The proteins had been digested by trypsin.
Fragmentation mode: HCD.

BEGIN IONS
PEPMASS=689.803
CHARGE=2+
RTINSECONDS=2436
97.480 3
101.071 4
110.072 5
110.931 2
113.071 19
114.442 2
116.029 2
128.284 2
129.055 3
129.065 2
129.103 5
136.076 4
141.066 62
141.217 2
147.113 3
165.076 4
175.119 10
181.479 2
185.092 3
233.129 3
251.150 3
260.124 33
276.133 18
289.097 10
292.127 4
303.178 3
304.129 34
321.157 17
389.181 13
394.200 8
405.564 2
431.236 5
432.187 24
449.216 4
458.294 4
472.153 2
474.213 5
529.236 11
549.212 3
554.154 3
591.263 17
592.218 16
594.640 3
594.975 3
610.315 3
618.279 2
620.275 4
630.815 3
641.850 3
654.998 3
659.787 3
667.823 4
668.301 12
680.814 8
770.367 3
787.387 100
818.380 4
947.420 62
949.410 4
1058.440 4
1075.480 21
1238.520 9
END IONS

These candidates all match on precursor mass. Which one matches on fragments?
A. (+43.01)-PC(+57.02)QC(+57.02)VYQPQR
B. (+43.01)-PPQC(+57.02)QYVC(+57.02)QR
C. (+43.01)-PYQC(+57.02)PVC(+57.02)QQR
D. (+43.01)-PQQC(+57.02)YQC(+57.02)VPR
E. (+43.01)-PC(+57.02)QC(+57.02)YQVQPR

Which one? C, (+43.01)-PYQC(+57.02)PVC(+57.02)QQR. Matched b and y fragment ions: 4 for A, 4 for B, 13 for C, 3 for D and 3 for E.

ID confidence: firm
Fragment assignments:
m/z 787.387: y6
m/z 141.066: b1
m/z 947.420: y7
m/z 304.129: b2
m/z 432.187: b3
m/z 1075.480: y8
m/z 113.071: a1
m/z 276.133: a2
m/z 591.263: y4
m/z 592.218: b4
m/z 289.097: QC(+57.02) internal
m/z 175.119: y1
m/z 394.200: y6++
m/z 474.213: y7++
m/z 431.236: y3
m/z 292.127: YQ internal
m/z 101.071: imm Q
m/z 136.076: imm Y
m/z 303.178: y2
m/z 549.212: YQC(+57.02)P internal
m/z 770.367: y6-NH3